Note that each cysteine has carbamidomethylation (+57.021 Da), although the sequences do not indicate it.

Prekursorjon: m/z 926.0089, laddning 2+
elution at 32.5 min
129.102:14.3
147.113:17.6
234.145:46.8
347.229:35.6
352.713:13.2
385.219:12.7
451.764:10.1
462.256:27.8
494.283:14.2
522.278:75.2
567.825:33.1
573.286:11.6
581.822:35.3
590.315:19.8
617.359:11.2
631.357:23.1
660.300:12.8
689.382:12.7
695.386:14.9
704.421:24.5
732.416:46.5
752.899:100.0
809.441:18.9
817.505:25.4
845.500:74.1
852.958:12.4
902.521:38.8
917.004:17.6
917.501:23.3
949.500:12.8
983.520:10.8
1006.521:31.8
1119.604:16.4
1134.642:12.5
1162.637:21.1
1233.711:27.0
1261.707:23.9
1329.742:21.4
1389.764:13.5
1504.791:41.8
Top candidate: VREHPILGPYVQDLSK (high)
Mods: none | Calculated monoisotopic mass: 1850.0050 Da | Intensity explained: 92% | Cleavages seen: 11 of 15 | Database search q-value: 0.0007 | Observed mass: 1850.003 Da
Fragment assignments: 129.102 -> y1-H2O; 147.113 -> y1; 234.145 -> y2; 347.229 -> y3; 385.219 -> b3; 451.764 -> b8²⁺; 462.256 -> y4; 494.283 -> a4; 522.278 -> b4; 573.286 -> y5-NH3; 581.822 -> b10²⁺; 590.315 -> y5; 631.357 -> b11²⁺; 689.382 -> y6; 695.386 -> b12²⁺; 704.421 -> a6; 732.416 -> b6; 752.899 -> b13²⁺; 809.441 -> b14²⁺; 817.505 -> a7; 845.500 -> b7; 852.958 -> b15²⁺; 902.521 -> b8; 917.004 -> precursor-H2O²⁺; 917.501 -> precursor-NH3²⁺; 949.500 -> y8; 1006.521 -> y9; 1119.604 -> y10; 1134.642 -> a10; 1162.637 -> b10; 1233.711 -> a11; 1261.707 -> b11; 1329.742 -> y12; 1389.764 -> b12; 1504.791 -> b13

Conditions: Digestion of the proteins employed trypsin. MS/MS acquired on Orbitrap Fusion.